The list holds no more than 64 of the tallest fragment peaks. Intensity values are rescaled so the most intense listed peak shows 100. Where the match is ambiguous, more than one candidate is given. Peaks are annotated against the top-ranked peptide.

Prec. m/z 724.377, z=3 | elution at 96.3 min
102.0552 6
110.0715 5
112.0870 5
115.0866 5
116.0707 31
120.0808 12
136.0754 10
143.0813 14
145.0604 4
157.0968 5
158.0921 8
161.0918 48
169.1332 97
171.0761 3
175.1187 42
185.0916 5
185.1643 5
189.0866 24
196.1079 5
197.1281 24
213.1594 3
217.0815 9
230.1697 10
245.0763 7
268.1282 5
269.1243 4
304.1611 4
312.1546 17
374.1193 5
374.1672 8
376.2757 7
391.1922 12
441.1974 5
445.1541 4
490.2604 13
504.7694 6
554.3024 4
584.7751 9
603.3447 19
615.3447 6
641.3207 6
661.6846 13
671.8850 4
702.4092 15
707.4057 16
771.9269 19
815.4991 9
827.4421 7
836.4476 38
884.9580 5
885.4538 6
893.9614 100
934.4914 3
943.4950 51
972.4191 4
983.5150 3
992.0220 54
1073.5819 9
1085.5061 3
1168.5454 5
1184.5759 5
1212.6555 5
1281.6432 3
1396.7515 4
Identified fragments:
175.1187,y1 +R
304.1611,y2 +E
391.1922,y3 +S
490.2604,y4 +V
603.3447,y5 +L
702.4092,y6 +V
815.4991,y7 +L
1073.5819,y9 +EE
615.3447,y10^2 +R
671.8850,y11^2 +L
707.4057,y12^2 +A
771.9269,y13^2 +E
836.4476,y14^2 +E
893.9614,y15^2 +D
943.4950,y16^2 +V
992.0220,y17^2 +P
661.6846,y17^3
189.0866,b2 +TS
934.4914,b17^2
158.0921,y1-NH3
374.1672,y3-NH3
1212.6555,y10-NH3
827.4421,y14-H2O^2
884.9580,y15-H2O^2
885.4538,y15-NH3^2
983.5150,y17-NH3^2
171.0761,b2-H2O
268.1282,b3-H2O
161.0918,a2
157.0968,int SP-CO
169.1332,int PV-CO
185.0916,int SP
185.1643,int LV-CO
197.1281,int PV
213.1594,int LV
217.0815,int SE
245.0763,int DE
312.1546,int PVD
374.1193,int DEE
441.1974,int PVDE
445.1541,int DEEA
102.0552,imm(E)
112.0870,imm(R-NH3)
Top hit: TSPVDEEALREELVLVSER
Est. probability: 0.99
Alternatives: none
Chemical formula: C92H155N25O35 | Monoisotopic mass: 2170.1117 Da | Neutral mass: 2170.109 Da

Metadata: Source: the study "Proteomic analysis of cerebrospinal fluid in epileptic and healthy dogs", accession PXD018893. The sample originates from Canis lupus familiaris. Sample details: material: cerebrospinal fluid. enzyme=trypsin. Measured on Q Exactive Plus.